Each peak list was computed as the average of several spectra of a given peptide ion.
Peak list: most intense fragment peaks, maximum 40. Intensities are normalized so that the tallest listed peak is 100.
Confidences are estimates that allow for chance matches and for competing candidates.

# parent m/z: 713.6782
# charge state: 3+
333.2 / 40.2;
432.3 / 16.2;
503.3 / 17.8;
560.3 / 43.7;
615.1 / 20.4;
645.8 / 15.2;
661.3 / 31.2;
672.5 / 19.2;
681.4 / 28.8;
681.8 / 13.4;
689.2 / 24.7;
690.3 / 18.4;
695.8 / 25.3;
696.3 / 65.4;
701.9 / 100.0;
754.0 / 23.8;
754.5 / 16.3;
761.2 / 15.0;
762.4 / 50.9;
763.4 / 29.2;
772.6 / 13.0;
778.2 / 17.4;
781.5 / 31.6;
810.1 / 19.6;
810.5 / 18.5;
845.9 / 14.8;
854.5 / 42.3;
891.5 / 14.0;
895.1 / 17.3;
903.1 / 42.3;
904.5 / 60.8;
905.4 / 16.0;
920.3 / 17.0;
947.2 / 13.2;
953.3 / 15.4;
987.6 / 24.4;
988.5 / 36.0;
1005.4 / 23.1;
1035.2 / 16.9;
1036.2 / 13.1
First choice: DTNGNLYAADVNETTGAVSVK
How sure: 0.99
Theoretical neutral mass: 2138.0128 Da | Bonds covered: 12 of 20 | Protein match: Flagellin (fliC, P04949)
Marked peaks: y8 at 762.4, y6 at 560.3, b17^2 at 854.5, y3 at 333.2, b15-H2O^2 at 781.5, y7 at 661.3, y8 iso1 at 763.4, y14^2 at 681.4, b13^2 at 689.2, y15-H2O^2 at 754.0, y10 at 1005.4, b6 at 615.1, y5 at 503.3, b7 at 778.2, b9 at 920.3, y4 at 432.3, y13^2 at 645.8, b7-NH3 at 761.2, y9 at 891.5

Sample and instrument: Sampled organism(s): Escherichia coli. Spectra were acquired by CID fragmentation. Fragment masses are of low resolution, good to about 0.5 m/z.